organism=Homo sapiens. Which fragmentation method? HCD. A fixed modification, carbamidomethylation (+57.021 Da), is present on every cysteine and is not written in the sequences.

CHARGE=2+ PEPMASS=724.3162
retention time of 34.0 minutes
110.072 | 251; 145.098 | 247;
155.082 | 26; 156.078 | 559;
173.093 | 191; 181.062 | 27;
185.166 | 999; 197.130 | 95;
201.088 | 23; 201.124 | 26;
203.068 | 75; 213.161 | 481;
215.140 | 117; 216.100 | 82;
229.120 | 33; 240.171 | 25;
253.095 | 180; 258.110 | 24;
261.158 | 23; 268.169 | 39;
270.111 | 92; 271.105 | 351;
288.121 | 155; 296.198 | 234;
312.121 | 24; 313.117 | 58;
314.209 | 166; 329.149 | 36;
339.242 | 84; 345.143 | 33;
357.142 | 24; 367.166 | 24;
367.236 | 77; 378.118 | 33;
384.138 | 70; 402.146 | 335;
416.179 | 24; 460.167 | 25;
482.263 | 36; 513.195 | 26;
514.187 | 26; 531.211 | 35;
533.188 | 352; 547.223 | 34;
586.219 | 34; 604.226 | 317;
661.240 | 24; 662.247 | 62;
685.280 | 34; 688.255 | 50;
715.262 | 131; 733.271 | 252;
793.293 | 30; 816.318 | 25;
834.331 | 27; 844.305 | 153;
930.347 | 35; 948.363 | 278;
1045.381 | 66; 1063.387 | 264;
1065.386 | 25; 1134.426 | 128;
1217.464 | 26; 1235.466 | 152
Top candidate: VLTADSQEAMMDH (0.99)
Mods: none
Molecular formula: C58H94N16O23S2
Monoisotopic mass: 1446.6119 Da
Bonds covered: 10 of 12
Species: Homo sapiens
Measured neutral mass: 1446.618 Da
Order not shown by the fragments: V1-L2, S6-Q7
Fragment assignments: {"156.078": "y1", "271.105": "y2", "402.146": "y3", "533.188": "y4", "604.226": "y5", "733.271": "y6", "948.363": "y8", "1063.387": "y9", "1134.426": "y10", "1235.466": "y11", "213.161": "b2", "314.209": "b3", "253.095": "y2-H2O", "384.138": "y3-H2O", "586.219": "y5-H2O", "715.262": "y6-H2O", "844.305": "y7-NH3", "930.347": "y8-H2O", "1045.381": "y9-H2O", "1217.464": "y11-H2O", "296.198": "b3-H2O", "367.236": "b4-H2O", "482.263": "b5-H2O", "185.166": "a2", "145.098": "int TA-CO", "155.082": "int TA-H2O", "173.093": "int TA", "197.130": "int LT-H2O", "201.088": "int EA", "203.068": "int DS", "215.140": "int LT", "216.100": "int SQ", "258.110": "int QE", "270.111": "int TAD-H2O", "288.121": "int TAD", "329.149": "int QEA", "345.143": "int SQE", "378.118": "int MMD", "416.179": "int SQEA", "110.072": "H immonium"}